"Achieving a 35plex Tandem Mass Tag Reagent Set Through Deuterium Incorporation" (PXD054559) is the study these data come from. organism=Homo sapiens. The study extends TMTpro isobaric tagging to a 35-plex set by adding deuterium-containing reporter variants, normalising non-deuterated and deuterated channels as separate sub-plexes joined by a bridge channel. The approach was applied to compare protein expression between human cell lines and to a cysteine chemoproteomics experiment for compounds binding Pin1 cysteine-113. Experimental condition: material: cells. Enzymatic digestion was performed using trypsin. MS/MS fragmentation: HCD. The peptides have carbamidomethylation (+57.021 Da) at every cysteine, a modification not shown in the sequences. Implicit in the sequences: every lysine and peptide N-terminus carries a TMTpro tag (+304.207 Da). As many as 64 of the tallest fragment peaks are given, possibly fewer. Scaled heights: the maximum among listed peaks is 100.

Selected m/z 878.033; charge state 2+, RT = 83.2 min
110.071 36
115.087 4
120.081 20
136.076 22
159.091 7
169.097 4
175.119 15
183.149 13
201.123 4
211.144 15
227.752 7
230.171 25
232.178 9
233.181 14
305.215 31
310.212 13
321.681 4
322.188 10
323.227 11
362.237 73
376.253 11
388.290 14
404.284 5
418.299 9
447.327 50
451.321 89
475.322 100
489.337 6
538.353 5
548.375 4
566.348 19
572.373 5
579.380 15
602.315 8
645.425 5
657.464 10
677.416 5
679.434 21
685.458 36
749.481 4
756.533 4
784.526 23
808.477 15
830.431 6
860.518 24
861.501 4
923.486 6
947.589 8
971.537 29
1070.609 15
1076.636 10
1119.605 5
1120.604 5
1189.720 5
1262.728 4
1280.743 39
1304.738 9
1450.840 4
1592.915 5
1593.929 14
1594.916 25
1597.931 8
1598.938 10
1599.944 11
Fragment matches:
136.076  Y immonium
183.149  internal IP-CO
211.144  internal IP
305.215  whole tag
310.212  internal PIV
362.237  b1
447.327  a2
451.321  y1
475.322  b2
566.348  y2
572.373  b3
657.464  a4
679.434  y3
685.458  b4
756.533  a5
784.526  b5
808.477  y4
947.589  b6
971.537  y5
1070.609  y6
1076.636  b7
1189.720  b8
1262.728  y8-H2O
1280.743  y8
1304.738  b9
Leading candidate: GIPIVYELDK
How sure: firm, 99%
Competing matches: none
Modifications: only the fixed ones; Chemical formula: C70[13C]14H137N13[15N]4O22; Matched intensity: 63%; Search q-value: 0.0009; Neutral mass: 1754.051 Da; Cleavage: one end was not made by the enzyme; Order not shown by the fragments: none